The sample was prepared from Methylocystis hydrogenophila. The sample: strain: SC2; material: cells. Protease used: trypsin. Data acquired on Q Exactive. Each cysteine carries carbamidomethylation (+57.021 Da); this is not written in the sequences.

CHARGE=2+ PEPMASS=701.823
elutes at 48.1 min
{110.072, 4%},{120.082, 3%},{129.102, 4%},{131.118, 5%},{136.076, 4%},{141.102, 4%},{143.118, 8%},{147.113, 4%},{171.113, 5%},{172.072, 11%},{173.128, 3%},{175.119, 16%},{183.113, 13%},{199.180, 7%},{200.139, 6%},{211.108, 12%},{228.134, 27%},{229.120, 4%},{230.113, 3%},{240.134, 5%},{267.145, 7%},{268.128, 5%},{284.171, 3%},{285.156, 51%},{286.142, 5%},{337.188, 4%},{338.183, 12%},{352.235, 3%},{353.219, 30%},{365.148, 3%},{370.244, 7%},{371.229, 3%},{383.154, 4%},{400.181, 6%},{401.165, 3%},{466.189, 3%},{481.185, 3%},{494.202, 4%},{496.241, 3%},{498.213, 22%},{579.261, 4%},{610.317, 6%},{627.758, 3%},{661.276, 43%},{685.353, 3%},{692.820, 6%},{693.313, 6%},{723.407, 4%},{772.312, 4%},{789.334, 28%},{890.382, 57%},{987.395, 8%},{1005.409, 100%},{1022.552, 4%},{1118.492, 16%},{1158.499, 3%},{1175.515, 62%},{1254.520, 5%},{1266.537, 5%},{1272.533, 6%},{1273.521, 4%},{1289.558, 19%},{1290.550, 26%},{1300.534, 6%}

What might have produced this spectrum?
INGLDTQYCYR [confident]

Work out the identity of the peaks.
ion	m/z
imm Y	136.076
int(GL-CO)	143.118
int(GL)	171.113
int(NG)	172.072
y1	175.119
a2	200.139
b2-NH3	211.108
b2	228.134
int(LD)	229.120
int(TQ)	230.113
b3-H2O	267.145
b3-NH3	268.128
b3	285.156
int(GLD)	286.142
y2	338.183
int(NGLD)	400.181
y3-NH3	481.185
y7-H2O++	494.202
b5-NH3	496.241
y3	498.213
y9-H2O++	579.261
y4	661.276
precursor-H2O++	692.820
precursor-NH3++	693.313
y5-NH3	772.312
y5	789.334
y6	890.382
y7-H2O	987.395
y7	1005.409
y8	1118.492
y9	1175.515
y10-NH3	1272.533
y10	1289.558
y10 M+1	1290.550